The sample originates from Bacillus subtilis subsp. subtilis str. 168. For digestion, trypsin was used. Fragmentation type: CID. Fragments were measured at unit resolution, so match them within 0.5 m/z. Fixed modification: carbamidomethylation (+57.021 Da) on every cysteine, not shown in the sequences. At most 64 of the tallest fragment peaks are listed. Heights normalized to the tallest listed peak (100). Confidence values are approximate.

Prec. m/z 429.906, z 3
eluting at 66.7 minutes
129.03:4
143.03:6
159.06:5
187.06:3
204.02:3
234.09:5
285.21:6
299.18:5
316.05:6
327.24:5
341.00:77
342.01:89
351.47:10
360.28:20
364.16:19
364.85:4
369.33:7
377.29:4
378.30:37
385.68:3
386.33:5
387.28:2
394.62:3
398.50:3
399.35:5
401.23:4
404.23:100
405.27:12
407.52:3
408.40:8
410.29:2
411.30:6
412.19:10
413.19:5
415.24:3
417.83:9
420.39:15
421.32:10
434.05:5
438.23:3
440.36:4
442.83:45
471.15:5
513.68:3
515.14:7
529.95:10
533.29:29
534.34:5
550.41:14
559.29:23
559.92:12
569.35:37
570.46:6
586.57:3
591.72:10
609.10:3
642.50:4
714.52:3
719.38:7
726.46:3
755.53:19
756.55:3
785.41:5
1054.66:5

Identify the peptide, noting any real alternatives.
AVRLEWEGIKS [near certain]

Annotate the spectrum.
  404.23 y4
  442.83 b7++
  378.30 b6++
  569.35 b5
  533.29 y5
  559.29 y9++
  360.28 y6++
  755.53 b6
  550.41 y9-H2O++
  405.27 y4 M+1
  591.72 b10++
  719.38 y6
  570.46 b5 M+1
  285.21 b5++
  143.03 a2
  299.18 a3
  1054.66 b9
  159.06 W immonium
  471.15 b8++
  386.33 y4-H2O
  234.09 y2
  534.34 y5 M+1
  327.24 b3
  440.36 b4
  756.55 b6 M+1

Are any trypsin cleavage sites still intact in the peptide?
The sequence shows 2: after R3 and K10.

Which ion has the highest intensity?
m/z 404.23 = y4; the last 4 residues (GIKS), charge 1+.

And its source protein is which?
Orotidine 5'-phosphate decarboxylase (pyrF, P25971), residues 229 to 239.